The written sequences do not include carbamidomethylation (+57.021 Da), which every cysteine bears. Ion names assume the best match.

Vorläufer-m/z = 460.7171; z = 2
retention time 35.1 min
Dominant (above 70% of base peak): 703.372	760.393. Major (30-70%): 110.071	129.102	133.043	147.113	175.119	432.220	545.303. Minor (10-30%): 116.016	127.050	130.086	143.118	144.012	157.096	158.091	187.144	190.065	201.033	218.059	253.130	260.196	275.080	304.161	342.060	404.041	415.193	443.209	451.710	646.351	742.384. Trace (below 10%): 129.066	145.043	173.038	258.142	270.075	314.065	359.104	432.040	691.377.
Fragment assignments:
y7 760.393
y6 703.372
a1 133.043
y1 175.119
y4 545.303
y3 432.220
y5 646.351
b2 218.059
y2 304.161
precursor-18^2+ 451.710
b3 275.080
a2 190.065
y3-17 415.193
y1-17 158.091
y7-18 742.384
Match: CGGTLQER
Reliability: 0.99
Other contenders: none
Error: +1.6 ppm | Explained intensity: 62% | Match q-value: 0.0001 | Protein's organism: Mus musculus | Neutral mass: 919.420 Da | Residues the ladder does not order: none

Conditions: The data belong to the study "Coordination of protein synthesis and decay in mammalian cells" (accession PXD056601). Sample species: Mus musculus. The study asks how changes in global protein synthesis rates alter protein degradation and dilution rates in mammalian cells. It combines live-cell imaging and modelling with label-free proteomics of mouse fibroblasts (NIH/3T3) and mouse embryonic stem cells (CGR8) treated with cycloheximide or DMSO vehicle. The enzyme used for digestion was trypsin. MS instrument: Orbitrap Exploris 480 | fragmentation: HCD.